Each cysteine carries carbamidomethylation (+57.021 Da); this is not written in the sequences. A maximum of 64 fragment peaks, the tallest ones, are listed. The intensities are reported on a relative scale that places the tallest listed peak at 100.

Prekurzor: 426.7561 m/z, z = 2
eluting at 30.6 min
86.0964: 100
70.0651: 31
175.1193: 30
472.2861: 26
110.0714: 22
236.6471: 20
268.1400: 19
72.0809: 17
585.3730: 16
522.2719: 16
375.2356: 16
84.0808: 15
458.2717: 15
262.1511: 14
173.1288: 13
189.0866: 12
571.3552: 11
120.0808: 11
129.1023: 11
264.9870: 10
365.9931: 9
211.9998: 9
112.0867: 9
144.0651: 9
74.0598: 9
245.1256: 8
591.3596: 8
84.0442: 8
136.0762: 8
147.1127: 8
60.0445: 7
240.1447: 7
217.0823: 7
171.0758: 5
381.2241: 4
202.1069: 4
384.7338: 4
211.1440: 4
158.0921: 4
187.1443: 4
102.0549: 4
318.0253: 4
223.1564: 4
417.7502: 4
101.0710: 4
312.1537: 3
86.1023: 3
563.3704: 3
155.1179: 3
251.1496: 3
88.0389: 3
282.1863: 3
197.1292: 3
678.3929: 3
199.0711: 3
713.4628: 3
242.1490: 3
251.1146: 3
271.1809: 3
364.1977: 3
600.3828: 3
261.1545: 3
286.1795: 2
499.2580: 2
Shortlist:
* [Gln->pyro-Glu]-QRPILSR, 0.65
* [Gln->pyro-Glu]-QRIPLSR, 0.25
Measured neutral mass: 851.498 Da
Fragment matches (top candidate):
- 175.1193: y(1)
- 262.1511: y(2)
- 375.2356: y(3)
- 585.3730: y(5)
- 268.1400: b(2)
- 591.3596: b(5)
- 678.3929: b(6)
- 158.0921: y(1)-NH3
- 245.1256: y(2)-NH3
- 251.1146: b(2)-NH3
- 84.0442: a(1)
- 240.1447: a(2)
- 563.3704: a(5)
- 417.7502: precursor-H2O++
- 211.1440: int(PI)
- 60.0445: imm(S)
- 70.0651: imm(P)
- 86.0964: imm(L/I)
- 101.0710: imm(Q)
- 112.0867: imm(R-NH3)

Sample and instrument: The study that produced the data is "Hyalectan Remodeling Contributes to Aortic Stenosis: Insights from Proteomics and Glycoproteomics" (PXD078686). Source organism: Homo sapiens. Sample conditions: material: aortic valve leaflet; extract: 4 M guanidine hydrochloride extract (core matrisome), deglycosylated. Digestion: trypsin. Note that the data were acquired on Q Exactive HF with HCD fragmentation.